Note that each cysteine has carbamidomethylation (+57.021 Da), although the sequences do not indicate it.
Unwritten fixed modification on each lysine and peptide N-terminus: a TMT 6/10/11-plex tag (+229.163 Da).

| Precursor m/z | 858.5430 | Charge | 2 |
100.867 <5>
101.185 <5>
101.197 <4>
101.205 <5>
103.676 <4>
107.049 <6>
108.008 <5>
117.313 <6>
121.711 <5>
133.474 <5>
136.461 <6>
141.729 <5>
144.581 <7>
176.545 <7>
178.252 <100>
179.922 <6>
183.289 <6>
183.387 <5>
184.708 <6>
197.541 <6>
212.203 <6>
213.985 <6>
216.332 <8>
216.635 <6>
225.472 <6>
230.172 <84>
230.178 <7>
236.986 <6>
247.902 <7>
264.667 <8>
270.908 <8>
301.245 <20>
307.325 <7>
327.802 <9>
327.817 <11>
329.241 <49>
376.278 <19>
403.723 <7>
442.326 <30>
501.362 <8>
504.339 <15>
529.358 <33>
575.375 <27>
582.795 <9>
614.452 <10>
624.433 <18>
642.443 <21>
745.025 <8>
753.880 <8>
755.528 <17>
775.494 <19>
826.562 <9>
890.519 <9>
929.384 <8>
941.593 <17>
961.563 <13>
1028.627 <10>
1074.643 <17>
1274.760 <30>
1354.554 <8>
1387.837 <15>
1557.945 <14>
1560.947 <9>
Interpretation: VISILADSLAQK (99%)
Elemental formula: C72[13C]8H140N16[15N]2O22
Bonds covered: 11 of 11
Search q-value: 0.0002
From protein: Smf/DprA SLOG domain-containing protein (Dhaf_0674, B8FVV3)
Residues: 191-202
Peak labels: y1 +K (376.278) | y2 +Q (504.339) | y3 +A (575.375) | y5 +SL (775.494) | y6 +D (890.519) | y7 +A (961.563) | y8 +L (1074.643) | y10 +SI (1274.760) | y11 +I (1387.837) | b1 +V (329.241) | b2 +I (442.326) | b3 +S (529.358) | b4 +I (642.443) | b5 +L (755.528) | b6 +A (826.562) | b7 +D (941.593) | b8 +S (1028.627) | b4-H2O (624.433) | a1 (301.245) | a3 (501.362) | a4 (614.452) | intact tag (230.172)

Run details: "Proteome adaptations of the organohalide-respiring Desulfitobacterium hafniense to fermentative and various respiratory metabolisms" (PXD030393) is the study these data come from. Sample: Desulfitobacterium hafniense DCB-2. Recorded for this sample: strain: DCB-2; material: cells; extract: OFF-Gel peptide fraction; fraction: 07. Digestion protease: trypsin. Setup: Orbitrap Fusion Lumos, HCD.